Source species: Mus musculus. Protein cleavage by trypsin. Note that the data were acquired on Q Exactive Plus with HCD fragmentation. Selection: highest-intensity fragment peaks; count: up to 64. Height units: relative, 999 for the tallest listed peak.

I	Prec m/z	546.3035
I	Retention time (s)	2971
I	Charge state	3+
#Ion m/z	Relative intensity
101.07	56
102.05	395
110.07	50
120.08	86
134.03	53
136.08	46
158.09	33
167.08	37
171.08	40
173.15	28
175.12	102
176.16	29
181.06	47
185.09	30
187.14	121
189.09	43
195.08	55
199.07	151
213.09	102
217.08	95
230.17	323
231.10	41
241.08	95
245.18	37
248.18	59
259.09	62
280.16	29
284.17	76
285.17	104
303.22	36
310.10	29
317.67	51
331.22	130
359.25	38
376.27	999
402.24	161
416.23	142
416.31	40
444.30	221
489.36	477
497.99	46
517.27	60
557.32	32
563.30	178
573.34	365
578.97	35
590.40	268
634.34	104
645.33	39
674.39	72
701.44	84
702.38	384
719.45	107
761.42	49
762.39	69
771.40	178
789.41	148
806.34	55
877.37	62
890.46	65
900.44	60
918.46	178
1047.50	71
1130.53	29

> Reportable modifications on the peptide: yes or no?
Affirmative: a TMT 6/10/11-plex tag on the N-terminus and a TMT 6/10/11-plex tag on K10.

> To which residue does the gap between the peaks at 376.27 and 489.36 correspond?
The difference is 113.09, which corresponds to leucine or isoleucine (L/I), residue mass 113.08.

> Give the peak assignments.
Imm-E (102.05) | int(ES-CO) (189.09) | int(ES-H2O) (199.07) | int(ET-H2O) (213.09) | int(ES) (217.08) | cleaved tag (230.17) | int(ET) (231.10) | int(EE-H2O) (241.08) | y(2)++ (245.18) | int(EE) (259.09) | a(1)+ (303.22) | b(1)+ (331.22) | y(1)-NH3+ (359.25) | y(1)+ (376.27) | y(5)-NH3++ (416.23) | a(2)+ (416.31) | b(2)+ (444.30) | y(2)+ (489.36) | b(3)+ (573.34) | y(3)+ (590.40) | y(9)-NH3++ (645.33) | a(4)+ (674.39) | y(4)-H2O+ (701.44) | b(4)+ (702.38) | y(4)+ (719.45) | a(5)+ (761.42) | b(5)-H2O+ (771.40) | b(5)+ (789.41) | a(6)+ (890.46) | b(6)-H2O+ (900.44) | b(6)+ (918.46) | b(7)+ (1047.50) | b(8)-H2O+ (1130.53)

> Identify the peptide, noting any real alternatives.
(tmt)-TIEESEETLK(tmt), very high

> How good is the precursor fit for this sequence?
Calculation gives m/z 546.3064, hence an error of -5.3 ppm.